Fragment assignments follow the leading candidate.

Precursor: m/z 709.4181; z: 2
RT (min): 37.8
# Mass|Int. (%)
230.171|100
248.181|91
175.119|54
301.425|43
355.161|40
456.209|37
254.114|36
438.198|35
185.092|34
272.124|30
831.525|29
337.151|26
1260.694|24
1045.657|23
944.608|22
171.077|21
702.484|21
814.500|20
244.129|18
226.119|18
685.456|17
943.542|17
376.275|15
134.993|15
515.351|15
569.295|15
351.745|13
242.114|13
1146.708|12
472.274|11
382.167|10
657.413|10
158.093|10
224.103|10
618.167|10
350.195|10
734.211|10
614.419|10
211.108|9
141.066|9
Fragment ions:
y1-NH3: 158.09
b2: 171.08
y1: 175.12
intact tag: 230.17
a3: 244.13
b3-H2O: 254.11
b3: 272.12
b4-H2O: 355.16
b5-H2O: 456.21
y2-NH3: 515.35
b6-H2O: 569.30
y3-NH3: 614.42
internal-EAVK(+229.16): 657.41
y4-NH3: 685.46
y4: 702.48
y5-NH3: 814.50
y5: 831.53
y6: 944.61
y7: 1045.66
y8: 1146.71
First choice: (+42.01)-AGTTTIEAVK(+229.16)R
Probability correct: 0.99
Modifications: acetylation on the N-terminus and a TMT 6/10/11-plex tag on K10; Chemical formula: C58[13C]4H109N16[15N]O20; Precursor mass error: +5.4 ppm; Matched intensity: 56%; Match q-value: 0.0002; Neutral mass: 1416.822 Da; Order not fixed by the main ion series: A1-G2, A8-K10

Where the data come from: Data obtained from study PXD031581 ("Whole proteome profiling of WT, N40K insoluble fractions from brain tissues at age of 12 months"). Biological source: Mus musculus. Protease for the digest: trypsin. Tandem mass spectra were obtained on Q Exactive HF by means of HCD fragmentation.